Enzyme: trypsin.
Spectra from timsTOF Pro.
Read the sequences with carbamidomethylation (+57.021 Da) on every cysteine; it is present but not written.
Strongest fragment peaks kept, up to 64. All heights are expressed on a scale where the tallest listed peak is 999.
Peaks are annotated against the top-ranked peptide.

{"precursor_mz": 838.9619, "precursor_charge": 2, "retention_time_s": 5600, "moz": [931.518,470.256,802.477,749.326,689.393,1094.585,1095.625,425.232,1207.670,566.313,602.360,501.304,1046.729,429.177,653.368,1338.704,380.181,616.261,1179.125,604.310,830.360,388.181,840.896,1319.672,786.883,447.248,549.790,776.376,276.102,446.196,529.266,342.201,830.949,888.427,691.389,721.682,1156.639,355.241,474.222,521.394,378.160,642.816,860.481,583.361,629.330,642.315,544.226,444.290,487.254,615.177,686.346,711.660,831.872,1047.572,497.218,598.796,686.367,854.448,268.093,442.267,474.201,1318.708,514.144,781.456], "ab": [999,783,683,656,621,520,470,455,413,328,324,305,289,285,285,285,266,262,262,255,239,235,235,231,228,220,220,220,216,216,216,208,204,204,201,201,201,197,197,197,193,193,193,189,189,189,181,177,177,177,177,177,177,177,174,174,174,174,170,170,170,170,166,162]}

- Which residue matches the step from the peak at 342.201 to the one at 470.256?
  The two peaks differ by 128.055; this matches glutamine (Q), residue mass 128.059.

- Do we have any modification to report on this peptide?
  No.

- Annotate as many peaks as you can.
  [(931.518, "y9"), (470.256, "b4"), (802.477, "y8"), (689.393, "y7"), (1094.585, "y10"), (1207.670, "y11"), (566.313, "b5-17"), (602.360, "y6"), (342.201, "b3"), (444.290, "y4"), (442.267, "a4"), (1318.708, "y12-17"), (781.456, "y14^2")]

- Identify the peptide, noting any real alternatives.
    DILQLYELSTGGLVR	confident, 99%